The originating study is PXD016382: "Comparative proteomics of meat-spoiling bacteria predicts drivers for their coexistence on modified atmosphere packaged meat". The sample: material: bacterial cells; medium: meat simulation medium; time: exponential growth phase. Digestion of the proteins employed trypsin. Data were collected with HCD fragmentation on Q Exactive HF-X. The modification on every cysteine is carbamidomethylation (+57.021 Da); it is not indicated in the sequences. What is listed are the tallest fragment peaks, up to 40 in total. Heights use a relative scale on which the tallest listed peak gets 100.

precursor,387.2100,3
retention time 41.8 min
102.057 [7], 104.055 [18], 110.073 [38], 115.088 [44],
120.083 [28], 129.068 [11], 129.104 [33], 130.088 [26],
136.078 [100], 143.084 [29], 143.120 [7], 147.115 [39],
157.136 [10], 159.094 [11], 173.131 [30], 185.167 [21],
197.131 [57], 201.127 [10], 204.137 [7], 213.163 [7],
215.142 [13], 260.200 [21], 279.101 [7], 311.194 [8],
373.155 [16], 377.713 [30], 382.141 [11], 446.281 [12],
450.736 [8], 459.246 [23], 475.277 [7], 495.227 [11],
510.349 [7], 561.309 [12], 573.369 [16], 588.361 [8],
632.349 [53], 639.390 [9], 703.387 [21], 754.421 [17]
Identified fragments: 147.115: y1, 260.200: y2, 510.349: y4, 639.390: y5, 754.421: y6, 377.713: y6(2+), 459.246: y7(2+), 129.104: y1-18, 130.088: y1-17, 311.194: y5-18(2+), 450.736: y7-17(2+), 102.057: a1, 215.142: a2, 279.101: internal-YD, 382.141: internal-DEH, 495.227: internal-DEHL, 110.073: imm. H, 136.078: imm. Y
Suggested sequence: ELYDEHLLK
Confidence in the match: near certain
Molecular formula: C53H82N12O17
Calculated monoisotopic mass: 1158.5921 Da
Precursor error: +13.8 ppm
Share of listed intensity explained: 48%
Cleavages seen: 6 of 8
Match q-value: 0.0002
From protein: ParA family protein (RAK27_18570, A0AAW9K8Z1)
Species: Carnobacterium maltaromaticum
Precursor neutral mass: 1158.608 Da
Likely also present: AAADWLK (2+), giving 143.084: b2, 446.281: y3, 561.309: y4, 632.349: y5, 703.387: y6